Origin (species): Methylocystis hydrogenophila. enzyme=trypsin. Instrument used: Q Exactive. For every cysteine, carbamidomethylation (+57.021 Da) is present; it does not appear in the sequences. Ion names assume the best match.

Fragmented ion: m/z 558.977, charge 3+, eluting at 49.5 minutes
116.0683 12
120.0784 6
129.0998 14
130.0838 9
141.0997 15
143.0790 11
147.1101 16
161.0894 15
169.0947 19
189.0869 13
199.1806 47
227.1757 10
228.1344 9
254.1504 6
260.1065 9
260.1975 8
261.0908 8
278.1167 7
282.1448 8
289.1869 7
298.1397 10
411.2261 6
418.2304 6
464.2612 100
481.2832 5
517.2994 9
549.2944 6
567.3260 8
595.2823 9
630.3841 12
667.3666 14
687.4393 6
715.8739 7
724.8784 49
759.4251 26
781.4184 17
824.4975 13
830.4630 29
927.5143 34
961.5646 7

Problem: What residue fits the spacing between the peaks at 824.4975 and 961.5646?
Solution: Peak-to-peak difference 137.0671; matches histidine (H), residue mass 137.0589.

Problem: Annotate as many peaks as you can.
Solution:
- 260.1975: y2+
- 687.4393: y7+
- 824.4975: y8+
- 961.5646: y9+
- 481.2832: y9++
- 567.3260: y11++
- 667.3666: y13++
- 724.8784: y14++
- 781.4184: y15++
- 227.1757: b2+
- 715.8739: y14-H2O++
- 199.1806: a2+

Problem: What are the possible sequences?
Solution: LLDAETAHHATIAALK - high, 99%